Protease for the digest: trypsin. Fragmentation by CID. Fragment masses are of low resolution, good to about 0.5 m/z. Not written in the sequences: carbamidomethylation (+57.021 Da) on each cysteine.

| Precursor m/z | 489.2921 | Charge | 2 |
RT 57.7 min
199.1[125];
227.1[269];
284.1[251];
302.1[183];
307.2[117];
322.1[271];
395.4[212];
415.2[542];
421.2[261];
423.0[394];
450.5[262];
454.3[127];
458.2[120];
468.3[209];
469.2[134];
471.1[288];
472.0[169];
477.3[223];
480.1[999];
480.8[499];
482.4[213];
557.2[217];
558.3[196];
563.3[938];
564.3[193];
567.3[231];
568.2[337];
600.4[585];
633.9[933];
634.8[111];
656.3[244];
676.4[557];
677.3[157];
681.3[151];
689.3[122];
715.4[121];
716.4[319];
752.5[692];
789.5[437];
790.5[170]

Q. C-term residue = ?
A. Arginine [R].

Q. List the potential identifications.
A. STLIAAVFR
Confidence: 0.99

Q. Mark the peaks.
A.
322.1 → y2
421.2 → y3
563.3 → y5
676.4 → y6
789.5 → y7
395.4 → y7^2
302.1 → b3
415.2 → b4
557.2 → b6
656.3 → b7
284.1 → b3-H2O
468.3 → b5-H2O
458.2 → a5
480.1 → precursor-H2O^2
564.3 → y5 iso1
677.3 → y6 iso1
790.5 → y7 iso1

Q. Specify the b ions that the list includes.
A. b3, b4, b6 and b7.

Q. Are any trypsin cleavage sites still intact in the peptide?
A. No site was missed.

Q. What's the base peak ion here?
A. m/z 480.1 is precursor-H2O^2: the whole peptide after loss of water.

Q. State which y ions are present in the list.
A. y2, y3, y5, y6 and y7.